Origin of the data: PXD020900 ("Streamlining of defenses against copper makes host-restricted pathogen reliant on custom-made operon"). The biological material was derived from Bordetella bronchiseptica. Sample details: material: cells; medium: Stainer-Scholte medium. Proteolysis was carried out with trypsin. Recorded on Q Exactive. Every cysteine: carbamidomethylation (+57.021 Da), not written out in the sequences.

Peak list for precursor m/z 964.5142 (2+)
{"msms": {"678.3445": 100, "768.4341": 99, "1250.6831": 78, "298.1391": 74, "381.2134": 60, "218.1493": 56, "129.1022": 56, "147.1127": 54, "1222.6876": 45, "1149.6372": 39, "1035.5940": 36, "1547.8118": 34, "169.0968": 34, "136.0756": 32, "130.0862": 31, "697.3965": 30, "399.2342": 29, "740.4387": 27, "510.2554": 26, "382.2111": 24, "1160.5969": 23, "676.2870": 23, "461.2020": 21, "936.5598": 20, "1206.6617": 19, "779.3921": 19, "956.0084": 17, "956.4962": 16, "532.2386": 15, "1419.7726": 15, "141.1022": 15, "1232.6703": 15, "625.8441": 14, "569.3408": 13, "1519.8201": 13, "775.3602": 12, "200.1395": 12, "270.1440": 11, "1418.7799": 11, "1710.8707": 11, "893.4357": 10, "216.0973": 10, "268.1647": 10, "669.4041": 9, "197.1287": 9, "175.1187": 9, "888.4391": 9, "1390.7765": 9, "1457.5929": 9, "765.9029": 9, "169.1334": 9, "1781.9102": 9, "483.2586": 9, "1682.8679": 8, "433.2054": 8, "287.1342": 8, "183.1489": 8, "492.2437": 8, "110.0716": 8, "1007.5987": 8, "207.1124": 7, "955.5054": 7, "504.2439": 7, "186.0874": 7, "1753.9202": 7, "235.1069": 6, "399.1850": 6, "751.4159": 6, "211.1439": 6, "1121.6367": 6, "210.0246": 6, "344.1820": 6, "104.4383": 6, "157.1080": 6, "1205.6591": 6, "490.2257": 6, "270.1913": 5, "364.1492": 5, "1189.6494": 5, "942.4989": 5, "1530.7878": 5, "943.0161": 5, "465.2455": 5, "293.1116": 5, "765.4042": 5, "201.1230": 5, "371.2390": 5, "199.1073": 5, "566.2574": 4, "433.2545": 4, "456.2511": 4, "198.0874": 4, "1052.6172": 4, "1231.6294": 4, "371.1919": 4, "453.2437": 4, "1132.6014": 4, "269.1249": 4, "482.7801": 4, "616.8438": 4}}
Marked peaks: y1-H2O = 129.10, y1-NH3 = 130.09, immonium Y = 136.08, internal AP-CO = 141.10, y1 = 147.11, internal AP = 169.10, internal PV-CO = 169.13, internal AN = 186.09, internal PV = 197.13, internal NT-H2O = 198.09, internal TP = 199.11, y2-H2O = 200.14, y2-NH3 = 201.12, internal YA-CO = 207.11, internal NT = 216.10, y2 = 218.15, internal YA = 235.11, internal APV = 268.16, internal ANT-H2O = 269.12, internal TPA = 270.14, b2 = 270.19, internal ANT = 287.13, internal EY = 293.11, internal PAE = 298.14, internal AEY = 364.15, a3 = 371.24, y3 = 381.21, b3-NH3 = 382.21, internal TPAE = 399.19, b3 = 399.23, b4 = 456.25, internal PAEY = 461.20, b10(2+) = 482.78, internal PVANT = 483.26, y4-H2O = 492.24, y4 = 510.26, internal PAEYA = 532.24, b5 = 569.34, b13-H2O(2+) = 616.84, b13(2+) = 625.84, a7 = 669.40, y6 = 678.34, b7 = 697.40, a8 = 740.44, b8-NH3 = 751.42, y16(2+) = 765.40, b16-NH3(2+) = 765.90, b8 = 768.43, y7 = 779.39, y8 = 893.44, p-H2O(2+) = 955.51, p-NH3(2+) = 956.01, a11 = 1007.60, b11 = 1035.59, a12 = 1121.64, b12-NH3 = 1132.60, b12 = 1149.64, y11 = 1160.60, a13 = 1222.69, y12 = 1231.63, b13-H2O = 1232.67, b13 = 1250.68, a15 = 1390.78, b15 = 1418.78, b15 iso1 = 1419.77, a16 = 1519.82, b16-NH3 = 1530.79, b16 = 1547.81, b17 = 1710.87, y18-H2O = 1753.92, b18 = 1781.91
Interpretation: RLEGLGAAPVANTPAEYAK
Estimated probability: 0.99
Next best: none
PTMs: none; Precursor error: -1.3 ppm; Backbone bonds with an ion: 14 of 18; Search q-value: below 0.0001; Taxon: Bordetella bronchiseptica; Residues whose order the peaks leave open: R1-L2, G6-A7, P9-V10, P14-A15